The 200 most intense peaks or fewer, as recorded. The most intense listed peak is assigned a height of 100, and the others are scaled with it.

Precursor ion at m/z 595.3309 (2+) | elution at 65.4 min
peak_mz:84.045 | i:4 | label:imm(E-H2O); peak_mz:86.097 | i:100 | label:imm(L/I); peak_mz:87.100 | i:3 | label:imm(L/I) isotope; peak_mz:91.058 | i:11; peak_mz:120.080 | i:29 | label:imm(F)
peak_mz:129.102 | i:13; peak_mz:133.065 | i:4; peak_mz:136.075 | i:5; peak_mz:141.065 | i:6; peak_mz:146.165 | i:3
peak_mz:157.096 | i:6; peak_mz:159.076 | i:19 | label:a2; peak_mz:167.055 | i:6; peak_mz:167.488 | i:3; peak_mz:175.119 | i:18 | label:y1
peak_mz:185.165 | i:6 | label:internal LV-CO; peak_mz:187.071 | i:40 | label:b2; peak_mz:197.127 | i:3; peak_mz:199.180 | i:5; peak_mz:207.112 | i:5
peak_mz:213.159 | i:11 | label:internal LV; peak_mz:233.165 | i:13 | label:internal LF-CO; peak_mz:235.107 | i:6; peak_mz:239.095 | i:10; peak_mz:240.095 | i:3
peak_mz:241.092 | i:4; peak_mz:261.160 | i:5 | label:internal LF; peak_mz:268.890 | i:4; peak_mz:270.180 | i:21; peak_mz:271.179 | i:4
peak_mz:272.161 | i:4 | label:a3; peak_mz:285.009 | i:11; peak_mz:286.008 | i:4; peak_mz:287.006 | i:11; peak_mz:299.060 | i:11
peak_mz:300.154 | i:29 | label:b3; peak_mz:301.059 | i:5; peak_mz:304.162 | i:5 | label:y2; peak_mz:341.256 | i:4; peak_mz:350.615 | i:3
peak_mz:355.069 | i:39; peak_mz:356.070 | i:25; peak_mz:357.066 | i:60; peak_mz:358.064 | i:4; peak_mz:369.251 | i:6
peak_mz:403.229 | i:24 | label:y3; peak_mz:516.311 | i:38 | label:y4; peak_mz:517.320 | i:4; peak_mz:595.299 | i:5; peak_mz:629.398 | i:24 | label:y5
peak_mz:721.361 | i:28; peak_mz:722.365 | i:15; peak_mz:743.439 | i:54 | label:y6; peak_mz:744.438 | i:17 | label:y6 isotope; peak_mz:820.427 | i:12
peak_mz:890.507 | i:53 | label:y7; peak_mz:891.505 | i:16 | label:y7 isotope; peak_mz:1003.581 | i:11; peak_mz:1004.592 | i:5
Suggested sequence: GELFNLLVER, 99%
Modifications: none | Molecular formula: C54H88N14O16 | Calculated monoisotopic mass: 1188.6503 Da | Share of listed intensity explained: 57% | Taxon: Saccharomyces cerevisiae | Neutral mass: 1188.647 Da | Residues whose order the peaks leave open: G1-E2

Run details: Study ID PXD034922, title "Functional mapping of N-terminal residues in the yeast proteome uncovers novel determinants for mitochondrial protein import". The sample comes from Saccharomyces cerevisiae. The study tests whether N-terminal acetyltransferases NatA, NatB and NatC bind translating ribosomes that make specific sets of proteins, especially mitochondrial precursors for NatC. Protein A-tagged catalytic subunits (Ard1p, Nat3p, Mak3p) were immunoprecipitated by selective translating ribosome affinity purification, with an untagged strain as control. Co-purified proteins were identified by label-free LC-MS/MS in two independent experiments. Recorded for this sample: strain: BY4741; material: cells; genotype: NAT3-protein A tagged; treatment: bait Nat3p (NatB); extract: IgG affinity purification of translating ribosomes (sel-TRAP). Protein cleavage by trypsin. The instrument in this experiment was Q Exactive; ions were fragmented by HCD.